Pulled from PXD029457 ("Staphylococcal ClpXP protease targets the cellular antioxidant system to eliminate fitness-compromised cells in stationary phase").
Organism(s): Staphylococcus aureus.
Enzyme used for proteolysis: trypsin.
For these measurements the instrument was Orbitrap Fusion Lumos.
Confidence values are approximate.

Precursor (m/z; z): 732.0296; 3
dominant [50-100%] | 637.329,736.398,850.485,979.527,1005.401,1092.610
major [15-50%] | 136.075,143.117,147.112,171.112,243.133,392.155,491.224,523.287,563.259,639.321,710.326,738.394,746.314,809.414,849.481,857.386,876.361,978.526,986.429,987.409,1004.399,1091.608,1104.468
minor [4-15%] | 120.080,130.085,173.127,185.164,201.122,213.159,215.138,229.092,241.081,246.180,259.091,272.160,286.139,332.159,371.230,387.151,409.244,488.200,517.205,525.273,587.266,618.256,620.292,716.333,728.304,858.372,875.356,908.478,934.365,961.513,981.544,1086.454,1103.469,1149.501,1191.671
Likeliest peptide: AVDC[+57.0215]ATQEEVIELVNNYVK
Match probability: 0.99
Could also be: none
PTMs: carbamidomethylation on C4 | Calculated monoisotopic mass: 2193.0623 Da | Mass error: +2.1 ppm | Cleavages seen: 16 of 18 | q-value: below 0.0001 | Observed mass: 2193.067 Da
Assignments: 736.398 is y6+, 637.329 is y5+, 978.526 is y8+, 849.481 is y7+, 136.075 is immonium Y, 143.117 is a2+, 1004.399 is b9+, 392.155 is int. NNY, 1091.608 is y9+, 147.112 is y1+, 746.314 is b7+, 491.224 is int. VNNY, 523.287 is y4+, 171.112 is b2+, 618.256 is b6+, 875.356 is b8+, 409.244 is y3+, 1103.469 is b10+, 517.205 is b5+, 488.200 is int. TQEE, 246.180 is y2+, 728.304 is b7-H2O+, 286.139 is b3+, 130.085 is y1-NH3+, 387.151 is int. QEE